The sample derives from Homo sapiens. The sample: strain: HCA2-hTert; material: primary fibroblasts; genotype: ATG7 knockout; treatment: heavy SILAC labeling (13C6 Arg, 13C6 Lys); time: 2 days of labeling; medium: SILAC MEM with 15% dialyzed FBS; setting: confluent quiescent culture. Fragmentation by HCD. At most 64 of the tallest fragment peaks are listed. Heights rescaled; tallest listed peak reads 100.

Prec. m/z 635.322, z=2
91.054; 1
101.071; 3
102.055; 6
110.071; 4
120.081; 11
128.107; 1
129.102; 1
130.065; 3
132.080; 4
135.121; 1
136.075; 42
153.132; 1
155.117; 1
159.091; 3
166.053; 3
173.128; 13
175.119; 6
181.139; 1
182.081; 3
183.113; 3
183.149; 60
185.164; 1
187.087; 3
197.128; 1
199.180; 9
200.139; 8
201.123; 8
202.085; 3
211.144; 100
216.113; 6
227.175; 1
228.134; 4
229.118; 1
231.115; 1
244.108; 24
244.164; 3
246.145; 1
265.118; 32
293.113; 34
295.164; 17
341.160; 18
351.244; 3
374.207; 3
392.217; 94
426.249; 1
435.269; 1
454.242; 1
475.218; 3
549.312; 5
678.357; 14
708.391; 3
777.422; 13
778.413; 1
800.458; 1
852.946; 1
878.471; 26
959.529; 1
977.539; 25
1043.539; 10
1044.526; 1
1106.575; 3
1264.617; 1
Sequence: YEVTVENFLR, high
Chemical formula: C58H88N14O18; Theoretical neutral mass: 1268.6401 Da; Backbone bonds with an ion: 8 of 9; Protein's organism: Homo sapiens; Order not fixed by the main ion series: F8-L9
Peak labels: 102.055: Imm-E, 120.081: Imm-F, 136.075: Imm-Y, 175.119: y1, 265.118: a2, 293.113: b2, 435.269: y3, 475.218: b4-H2O, 549.312: y4, 678.357: y5, 777.422: y6, 878.471: y7, 959.529: y8-H2O, 977.539: y8, 1106.575: y9